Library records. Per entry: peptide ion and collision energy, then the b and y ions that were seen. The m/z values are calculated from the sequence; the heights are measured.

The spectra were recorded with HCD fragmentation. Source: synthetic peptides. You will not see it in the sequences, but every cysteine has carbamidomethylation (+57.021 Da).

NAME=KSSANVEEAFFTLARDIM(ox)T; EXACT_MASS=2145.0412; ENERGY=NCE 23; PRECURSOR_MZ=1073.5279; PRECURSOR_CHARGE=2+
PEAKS
1013.999 999 (b18++) | 940.481 879 (b17++) | 883.939 570 (b16++) | 1009.480 415 (y18++)
845.400 297 (b8+) | 722.350 281 (y6+) | 916.437 265 (b9+) | 1083.550 254 (y9+)
587.315 240 (b6+) | 936.482 239 (y8+) | 716.357 234 (b7+) | 1063.505 199 (b10+)
835.434 186 (y7+) | 1230.619 175 (y10+) | 651.313 175 (y5+) | 1301.656 172 (y11+)
1210.574 134 (b11+) | 380.185 130 (y3+) | 267.101 103 (y2+) | 826.426 85 (b15++)
374.203 79 (b4+) | 1430.698 76 (y12+) | 1424.706 61 (b13+) | 303.166 43 (b3+)

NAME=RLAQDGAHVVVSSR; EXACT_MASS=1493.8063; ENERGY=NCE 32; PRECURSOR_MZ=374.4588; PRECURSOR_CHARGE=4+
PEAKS
547.320 999 (y5+) | 270.192 926 (b2+) | 349.183 786 (y3+) | 646.388 747 (y6+)
341.230 745 (b3+) | 448.251 483 (y4+) | 175.119 336 (y1+) | 392.227 321 (y7++)
425.220 257 (b8++) | 262.151 157 (y2+) | 513.770 147 (y10++) | 469.288 144 (b4+)
456.257 138 (y9++) | 712.374 129 (b7+) | 783.447 109 (y7+) | 474.754 52 (b9++)
849.433 30 (b8+) | 584.315 19 (b5+) | 427.746 16 (y8++) | 641.337 15 (b6+)
235.148 14 (b4++) | 524.288 14 (b10++) | 171.118 13 (b3++) | 224.629 7 (y4++)

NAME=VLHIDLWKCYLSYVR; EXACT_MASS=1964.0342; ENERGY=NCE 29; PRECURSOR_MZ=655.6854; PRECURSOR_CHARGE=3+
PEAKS
960.461 999 (y7+) | 800.430 780 (y6+) | 876.948 751 (y13++) | 524.283 666 (y4+)
637.367 624 (y5+) | 350.219 604 (b3+) | 808.419 525 (y12++) | 751.877 455 (y11++)
544.781 275 (y8++) | 691.414 249 (b6+) | 694.363 227 (y10++) | 578.330 218 (b5+)
1088.556 202 (y8+) | 175.119 161 (y1+) | 213.160 128 (b2+) | 637.821 120 (y9++)
933.490 102 (y14++) | 463.303 61 (b4+) | 480.734 56 (y7++) | 664.845 52 (b10++)
437.251 51 (y3+) | 583.313 46 (b9++) | 274.187 40 (y2+) | 1502.746 40 (y11+)

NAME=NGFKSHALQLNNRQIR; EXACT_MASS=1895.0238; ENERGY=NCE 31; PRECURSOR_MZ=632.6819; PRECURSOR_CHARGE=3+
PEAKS
725.405 999 (y12++) | 789.453 445 (y13++) | 681.889 385 (y11++) | 613.360 207 (y10++)
319.140 161 (b3+) | 175.119 134 (y1+) | 172.072 126 (b2+) | 577.841 90 (y9++)
862.987 62 (y14++) | 534.267 42 (b5+) | 521.299 34 (y8++) | 891.498 28 (y15++)
861.463 19 (b15++) | 804.921 17 (b14++) | 416.262 15 (y3+) | 742.363 14 (b7+)
447.235 13 (b4+)